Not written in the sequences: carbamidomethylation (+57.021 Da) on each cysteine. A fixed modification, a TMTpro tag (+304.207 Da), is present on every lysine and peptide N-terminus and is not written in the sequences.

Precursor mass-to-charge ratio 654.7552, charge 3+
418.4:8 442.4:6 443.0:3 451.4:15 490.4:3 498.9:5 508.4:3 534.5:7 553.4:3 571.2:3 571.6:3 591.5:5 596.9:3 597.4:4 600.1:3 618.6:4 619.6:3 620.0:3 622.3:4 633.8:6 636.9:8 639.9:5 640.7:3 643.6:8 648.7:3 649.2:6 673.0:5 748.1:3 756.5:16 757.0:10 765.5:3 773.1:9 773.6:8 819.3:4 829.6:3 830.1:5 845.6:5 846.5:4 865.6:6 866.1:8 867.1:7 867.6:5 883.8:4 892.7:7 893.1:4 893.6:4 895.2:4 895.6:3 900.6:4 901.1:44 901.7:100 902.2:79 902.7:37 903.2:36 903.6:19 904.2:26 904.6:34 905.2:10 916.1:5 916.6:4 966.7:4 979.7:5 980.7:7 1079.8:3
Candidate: LSIYNALKK
ID confidence: 0.90
Modified residues: only the fixed ones
Elemental formula: C73[13C]21H159N15[15N]6O22
Calculated mass: 1961.2495 Da
Precursor mass error: -2.9 ppm
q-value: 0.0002
From protein: Plectin (PLEC, Q15149)
Residues: 3175-3183
Residues the ladder does not order: S2-I3, Y4-N5
Fragment annotation: b1+ at 418.4 | y1+ at 451.4 | y6++ at 673.0 | b8++ at 756.5 | y8++ at 773.1 | b5+ at 895.6 | b6+ at 966.7 | b7+ at 1079.8

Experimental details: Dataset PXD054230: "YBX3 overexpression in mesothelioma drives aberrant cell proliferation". Sampled organism(s): Homo sapiens. Recorded for this sample: material: cultured cells; extract: OOPS interface (RNA-bound proteins); mixed conditions: mesothelioma patient-derived cell lines 7T, 8T, 13T and healthy primary control cells. The peptides come from proteins digested with trypsin. Instrument: Orbitrap Fusion Lumos; fragmentation: CID. Fragments were measured at unit resolution, so match them within 0.5 m/z.